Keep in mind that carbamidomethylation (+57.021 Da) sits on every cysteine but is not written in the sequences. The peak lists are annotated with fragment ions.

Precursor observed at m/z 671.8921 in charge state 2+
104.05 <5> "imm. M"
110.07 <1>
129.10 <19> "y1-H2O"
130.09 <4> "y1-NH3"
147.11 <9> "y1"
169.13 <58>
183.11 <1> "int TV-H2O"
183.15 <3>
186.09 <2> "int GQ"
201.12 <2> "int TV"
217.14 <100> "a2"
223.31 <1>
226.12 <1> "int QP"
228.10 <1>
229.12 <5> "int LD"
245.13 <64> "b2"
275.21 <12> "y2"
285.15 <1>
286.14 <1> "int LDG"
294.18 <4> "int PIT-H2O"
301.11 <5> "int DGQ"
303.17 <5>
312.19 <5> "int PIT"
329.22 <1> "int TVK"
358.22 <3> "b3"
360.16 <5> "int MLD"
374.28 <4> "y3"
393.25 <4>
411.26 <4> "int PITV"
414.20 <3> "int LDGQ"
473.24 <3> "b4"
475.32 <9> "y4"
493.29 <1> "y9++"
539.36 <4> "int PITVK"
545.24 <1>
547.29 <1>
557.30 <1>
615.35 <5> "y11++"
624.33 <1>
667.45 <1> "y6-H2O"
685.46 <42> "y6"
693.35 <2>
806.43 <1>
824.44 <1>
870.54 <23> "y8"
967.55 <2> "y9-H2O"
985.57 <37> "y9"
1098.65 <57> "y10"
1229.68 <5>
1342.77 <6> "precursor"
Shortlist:
  LMLDGQPITVKK (almost certain)
Mods: none | Precursor mass error: +0.5 ppm | Explained intensity: 84% | Backbone bonds with an ion: 9 of 11 | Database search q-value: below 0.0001 | Protein match: Biotin carboxyl carrier protein of putative acetyl-CoA/ propionyl-CoA carboxylase (accA, A0A060HPY2) | Stretches of unproven order: G5-Q6, P7-I8

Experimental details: This sample is of Nitrososphaera viennensis EN76 origin. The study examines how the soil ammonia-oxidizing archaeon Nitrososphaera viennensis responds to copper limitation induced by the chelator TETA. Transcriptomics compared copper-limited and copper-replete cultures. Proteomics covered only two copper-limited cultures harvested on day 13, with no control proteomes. The sample: strain: EN76; material: cells; treatment: copper limitation (TETA chelator); time: 13 days; extract: TRIzol protein extract. The enzyme used for digestion was trypsin. The experiment used Q Exactive Plus as its mass spectrometer. Peaks come from MaxQuant's processed lists, in which most multiply charged fragments are given as 1+.